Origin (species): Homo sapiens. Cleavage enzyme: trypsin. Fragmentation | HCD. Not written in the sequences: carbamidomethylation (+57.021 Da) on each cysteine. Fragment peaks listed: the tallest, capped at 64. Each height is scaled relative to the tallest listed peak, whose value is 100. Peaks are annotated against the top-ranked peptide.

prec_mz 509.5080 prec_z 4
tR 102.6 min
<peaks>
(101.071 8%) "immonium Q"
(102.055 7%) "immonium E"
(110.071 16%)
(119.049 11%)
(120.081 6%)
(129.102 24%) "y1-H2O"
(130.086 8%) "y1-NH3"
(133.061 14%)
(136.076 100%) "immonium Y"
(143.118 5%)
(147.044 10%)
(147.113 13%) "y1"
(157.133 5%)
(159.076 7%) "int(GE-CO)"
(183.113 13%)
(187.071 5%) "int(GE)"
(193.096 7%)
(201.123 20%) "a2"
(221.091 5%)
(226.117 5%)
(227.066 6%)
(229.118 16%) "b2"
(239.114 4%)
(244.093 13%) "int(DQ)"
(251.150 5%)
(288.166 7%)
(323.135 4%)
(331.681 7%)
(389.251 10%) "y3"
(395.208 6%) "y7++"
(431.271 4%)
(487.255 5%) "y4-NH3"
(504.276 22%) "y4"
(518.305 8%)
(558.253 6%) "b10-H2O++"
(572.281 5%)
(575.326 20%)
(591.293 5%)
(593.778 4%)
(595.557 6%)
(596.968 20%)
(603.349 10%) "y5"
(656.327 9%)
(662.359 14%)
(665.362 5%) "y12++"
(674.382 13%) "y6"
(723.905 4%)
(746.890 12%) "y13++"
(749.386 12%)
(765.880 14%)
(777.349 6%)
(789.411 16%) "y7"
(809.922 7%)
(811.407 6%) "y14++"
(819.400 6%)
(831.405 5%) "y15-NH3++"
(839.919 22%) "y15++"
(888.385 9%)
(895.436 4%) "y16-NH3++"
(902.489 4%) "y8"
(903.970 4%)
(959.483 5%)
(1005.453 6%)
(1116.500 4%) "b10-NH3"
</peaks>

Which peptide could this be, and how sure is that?
LDQGEYERAAIDAVDNKK - near certain
Apparently also in the isolation window: YGYTHLSTGDLLRSEVSSGSARGK [z=5] - b2 221.091, y4 431.271, y5 518.305, y6 575.326, y7 662.359, y8 749.386